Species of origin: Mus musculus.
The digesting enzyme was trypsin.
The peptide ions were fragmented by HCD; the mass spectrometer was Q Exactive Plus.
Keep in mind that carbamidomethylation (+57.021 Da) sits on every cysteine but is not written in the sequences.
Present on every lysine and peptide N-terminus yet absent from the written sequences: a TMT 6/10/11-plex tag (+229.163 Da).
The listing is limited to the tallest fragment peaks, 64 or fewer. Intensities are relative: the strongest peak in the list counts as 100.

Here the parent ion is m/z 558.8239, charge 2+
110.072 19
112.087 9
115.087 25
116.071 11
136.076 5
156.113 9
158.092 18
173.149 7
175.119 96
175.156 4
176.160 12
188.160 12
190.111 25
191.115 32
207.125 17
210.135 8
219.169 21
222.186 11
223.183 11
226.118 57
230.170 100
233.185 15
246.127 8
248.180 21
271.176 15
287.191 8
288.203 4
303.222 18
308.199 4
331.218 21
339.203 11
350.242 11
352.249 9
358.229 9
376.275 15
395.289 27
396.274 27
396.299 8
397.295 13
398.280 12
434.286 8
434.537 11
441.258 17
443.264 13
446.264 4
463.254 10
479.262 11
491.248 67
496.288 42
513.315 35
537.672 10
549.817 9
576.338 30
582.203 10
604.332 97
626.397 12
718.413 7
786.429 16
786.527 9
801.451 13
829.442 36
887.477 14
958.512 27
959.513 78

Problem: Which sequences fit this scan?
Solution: TCLPQIR
Certainty: probable

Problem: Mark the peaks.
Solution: 230.170 [whole tag], 604.332 [b3], 175.119 [y1], 491.248 [b2], 496.288 [y4-NH3], 829.442 [b5], 513.315 [y4], 576.338 [a3], 331.218 [b1], 158.092 [y1-NH3], 303.222 [a1], 786.429 [y6], 271.176 [y2-NH3], 801.451 [a5], 626.397 [y5], 339.203 [internal LPQ], 463.254 [a2], 112.087 [immonium R-NH3], 549.817 [p-H2O++], 288.203 [y2]